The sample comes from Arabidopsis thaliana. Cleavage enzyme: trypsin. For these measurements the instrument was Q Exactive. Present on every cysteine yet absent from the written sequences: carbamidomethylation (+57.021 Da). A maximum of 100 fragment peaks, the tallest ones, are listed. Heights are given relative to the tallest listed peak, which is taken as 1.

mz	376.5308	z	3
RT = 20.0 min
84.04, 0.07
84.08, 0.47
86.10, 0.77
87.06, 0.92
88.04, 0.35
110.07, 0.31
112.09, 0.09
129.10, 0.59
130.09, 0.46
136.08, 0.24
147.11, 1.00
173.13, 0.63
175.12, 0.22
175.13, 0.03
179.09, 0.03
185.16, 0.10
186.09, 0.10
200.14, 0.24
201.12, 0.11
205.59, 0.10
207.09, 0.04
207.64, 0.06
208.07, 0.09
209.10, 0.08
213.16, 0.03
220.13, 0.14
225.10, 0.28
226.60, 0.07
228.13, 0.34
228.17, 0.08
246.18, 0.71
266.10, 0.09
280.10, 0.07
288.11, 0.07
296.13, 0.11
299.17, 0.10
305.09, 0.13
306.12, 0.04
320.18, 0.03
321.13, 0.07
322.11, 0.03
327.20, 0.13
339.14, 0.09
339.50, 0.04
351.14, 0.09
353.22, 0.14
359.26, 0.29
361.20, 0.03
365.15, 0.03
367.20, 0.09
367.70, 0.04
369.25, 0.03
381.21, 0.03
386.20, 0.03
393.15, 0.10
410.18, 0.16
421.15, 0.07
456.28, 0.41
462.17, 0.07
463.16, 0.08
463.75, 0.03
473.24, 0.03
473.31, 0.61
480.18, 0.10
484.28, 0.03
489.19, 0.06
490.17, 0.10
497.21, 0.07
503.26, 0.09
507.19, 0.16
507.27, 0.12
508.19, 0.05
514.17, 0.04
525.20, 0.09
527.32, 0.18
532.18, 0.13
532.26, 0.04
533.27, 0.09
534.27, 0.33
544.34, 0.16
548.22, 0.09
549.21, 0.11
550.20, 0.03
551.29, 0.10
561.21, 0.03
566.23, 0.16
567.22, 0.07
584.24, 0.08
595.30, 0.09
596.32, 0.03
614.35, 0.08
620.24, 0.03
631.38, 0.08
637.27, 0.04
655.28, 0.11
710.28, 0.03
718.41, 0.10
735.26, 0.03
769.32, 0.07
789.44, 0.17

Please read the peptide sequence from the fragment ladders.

Neutral mass 1126.571 Da (precursor m/z 376.5308, 3+).

y-ion series, C-terminus onward, starting at 19.018 (water plus a proton):
y1 147.11: +128.09 = K
y2 246.18: +99.07 = V
y3 359.26: +113.08 = L/I
y4 473.31: +114.05 = N
y5 544.34: +71.03 = A
y6 631.38: +87.04 = S
y7 718.41: +87.03 = S
y8 789.44: +71.03 = A
Between the last y ion and the whole peptide (MH+): 338.14 = residues left unassigned

b series read N-terminus first; origin at a proton (1.007):
b(n) 339.14: +338.13 = residues left unassigned
b(n) 410.18: +71.04 = A
b(n) 497.21: +87.03 = S
b(n) 584.24: +87.03 = S
b(n) 655.28: +71.04 = A
b(n) 769.32: +114.04 = N
From the end of the b ladder to the whole peptide (MH+, less water): 340.25 = residues left unassigned

That gives [338.13 Da]ASSANLVK; these steps do not settle the rest. I and L are not distinguished.

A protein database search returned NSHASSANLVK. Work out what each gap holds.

338.13: NSH, 338.134 by calculation
Its calculated mass is 1126.573 Da, and the precursor gives 1126.571.

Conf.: confident
Fragment matches:
| m/z | ion |
|---|---|
| 84.08 | K-NH3 immonium |
| 86.10 | L/I immonium |
| 87.06 | a_1 |
| 110.07 | H immonium |
| 129.10 | y_1-H2O |
| 130.09 | y_1-NH3 |
| 147.11 | y_1 |
| 185.16 | internal LV-CO |
| 186.09 | internal AN |
| 200.14 | internal NL-CO |
| 205.59 | b_4 2+ |
| 207.09 | internal SH-H2O |
| 209.10 | internal HA |
| 213.16 | internal LV |
| 225.10 | internal SH |
| 228.13 | internal NL |
| 228.17 | y_2-H2O |
| 246.18 | y_2 |
| 296.13 | internal SHA |
| 299.17 | internal ANL |
| 321.13 | b_3-H2O |
| 322.11 | b_3-NH3 |
| 327.20 | internal NLV |
| 339.14 | b_3 |
| 359.26 | y_3 |
| 386.20 | internal SANL |
| 393.15 | b_4-NH3 |
| 410.18 | b_4 |
| 456.28 | y_4-NH3 |
| 463.75 | y_9 2+ |
| 473.31 | y_4 |
| 480.18 | b_5-NH3 |
| 497.21 | b_5 |
| 507.27 | y_10 2+ |
| 527.32 | y_5-NH3 |
| 544.34 | y_5 |
| 566.23 | b_6-H2O |
| 567.22 | b_6-NH3 |
| 584.24 | b_6 |
| 614.35 | y_6-NH3 |
| 631.38 | y_6 |
| 637.27 | b_7-H2O |
| 655.28 | b_7 |
| 718.41 | y_7 |
| 769.32 | b_8 |
| 789.44 | y_8 |